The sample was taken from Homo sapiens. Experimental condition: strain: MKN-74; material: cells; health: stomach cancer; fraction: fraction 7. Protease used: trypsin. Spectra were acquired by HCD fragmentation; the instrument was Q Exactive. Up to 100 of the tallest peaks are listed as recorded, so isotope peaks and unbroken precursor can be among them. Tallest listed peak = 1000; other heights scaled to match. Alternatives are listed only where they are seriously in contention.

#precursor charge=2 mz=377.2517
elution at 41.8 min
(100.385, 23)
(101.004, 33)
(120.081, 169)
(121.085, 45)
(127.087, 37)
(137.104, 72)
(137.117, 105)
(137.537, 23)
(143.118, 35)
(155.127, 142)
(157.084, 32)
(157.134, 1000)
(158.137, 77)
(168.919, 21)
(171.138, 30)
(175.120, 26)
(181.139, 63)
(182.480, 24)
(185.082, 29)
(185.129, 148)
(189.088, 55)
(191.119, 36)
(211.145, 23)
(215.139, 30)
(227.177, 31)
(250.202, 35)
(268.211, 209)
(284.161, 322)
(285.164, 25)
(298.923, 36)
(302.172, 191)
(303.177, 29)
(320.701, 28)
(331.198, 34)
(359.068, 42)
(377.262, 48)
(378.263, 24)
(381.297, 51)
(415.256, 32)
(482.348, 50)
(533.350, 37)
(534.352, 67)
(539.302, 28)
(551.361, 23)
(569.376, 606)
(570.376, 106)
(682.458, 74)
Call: AISTLLK(+8.01) [confident, 99%]
PTMs: a heavy SILAC label on K7
Chemical formula: C28[13C]6H64N6[15N]2O10
Calculated monoisotopic mass: 752.4887 Da
Mass error: +0.1 ppm
Backbone bonds with an ion: 6 of 6
Source protein: Cleavage stimulation factor subunit 3 (CSTF3, Q12996)
Protein positions: 331-337
Precursor neutral mass: 752.489 Da
Fragment ions:
137.12 y1-H2O
155.13 y1
157.13 a2
158.14 a2 M+1
185.13 b2
189.09 int ST
215.14 int TL
227.18 int LL
250.20 y2-H2O
268.21 y2
284.16 int IST-H2O
285.16 int IST-H2O M+1
302.17 int IST
303.18 int IST M+1
381.30 y3
415.26 int ISTL
482.35 y4
551.36 y5-H2O
569.38 y5
570.38 y5 M+1
682.46 y6